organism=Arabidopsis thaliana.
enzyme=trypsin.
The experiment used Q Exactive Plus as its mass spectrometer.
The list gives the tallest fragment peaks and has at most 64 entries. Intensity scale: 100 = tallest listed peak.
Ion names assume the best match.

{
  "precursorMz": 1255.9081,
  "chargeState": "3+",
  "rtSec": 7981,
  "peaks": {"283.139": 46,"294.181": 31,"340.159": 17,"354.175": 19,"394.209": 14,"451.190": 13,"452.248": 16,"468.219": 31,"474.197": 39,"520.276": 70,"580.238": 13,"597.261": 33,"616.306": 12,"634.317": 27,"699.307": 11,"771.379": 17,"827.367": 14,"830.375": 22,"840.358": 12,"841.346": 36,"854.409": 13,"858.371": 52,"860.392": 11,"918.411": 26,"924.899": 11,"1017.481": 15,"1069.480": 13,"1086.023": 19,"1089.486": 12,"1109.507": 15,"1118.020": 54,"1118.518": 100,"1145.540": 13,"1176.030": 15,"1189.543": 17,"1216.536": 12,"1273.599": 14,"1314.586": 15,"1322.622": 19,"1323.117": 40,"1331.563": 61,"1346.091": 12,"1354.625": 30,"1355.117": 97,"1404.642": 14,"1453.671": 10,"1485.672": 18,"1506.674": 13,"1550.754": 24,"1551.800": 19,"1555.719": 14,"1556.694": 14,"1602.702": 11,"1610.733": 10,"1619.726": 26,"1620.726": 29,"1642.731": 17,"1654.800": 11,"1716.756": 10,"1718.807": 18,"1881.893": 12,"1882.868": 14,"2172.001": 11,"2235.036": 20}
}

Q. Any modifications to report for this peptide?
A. The answer is yes: oxidation on M27.

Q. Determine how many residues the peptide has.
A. 33 residues long.

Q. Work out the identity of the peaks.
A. internal PNA at 283.139; y2 at 294.181; internal PNAG at 340.159; internal PQQ at 354.175; b4-H2O at 394.209; y7-NH3 2+ at 451.190; internal PNAGQ at 468.219; internal PNFD at 474.197; y4 at 520.276; internal PNAGQE at 597.261; y5-H2O at 616.306; y5 at 634.317; internal PNFDPQ at 699.307; y6 at 771.379; b9 at 854.409; y7 at 918.411; y8 at 1017.481; y17 2+ at 1069.480; y18-CH4SO 2+ at 1086.023; y18-NH3 2+ at 1109.507; y18 2+ at 1118.020; y18 2+ M+1 at 1118.518; y9 at 1145.540; y10 at 1273.599; y22-CH4SO 2+ at 1322.622; y22-CH4SO 2+ M+1 at 1323.117; y22-NH3 2+ at 1346.091; y22 2+ at 1354.625; y11 at 1404.642; y13-NH3 at 1602.702; b16-H2O at 1610.733; y13 at 1619.726; y13 M+1 at 1620.726; y14-CH4SO at 1654.800; y14 at 1718.807; y18 at 2235.036

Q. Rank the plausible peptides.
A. SIPNAGQEGGFPNFDPQQYVNTMQQVM(+15.99)HNPEFK (prob. 99%)

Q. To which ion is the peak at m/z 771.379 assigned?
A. m/z 771.379, ion y6, the last 6 residues (HNPEFK), charge 1+.

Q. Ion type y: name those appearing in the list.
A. y2, y4, y5, y6, y7, y8, y9, y10, y11, y13, y14, y17, y18 and y22.

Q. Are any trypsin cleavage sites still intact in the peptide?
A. Zero missed sites.

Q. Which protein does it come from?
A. Ankyrin repeat domain-containing protein 2A (AKR2A, Q9SAR5), residues 84 to 116; the same sequence is also encoded elsewhere (other genes: 2).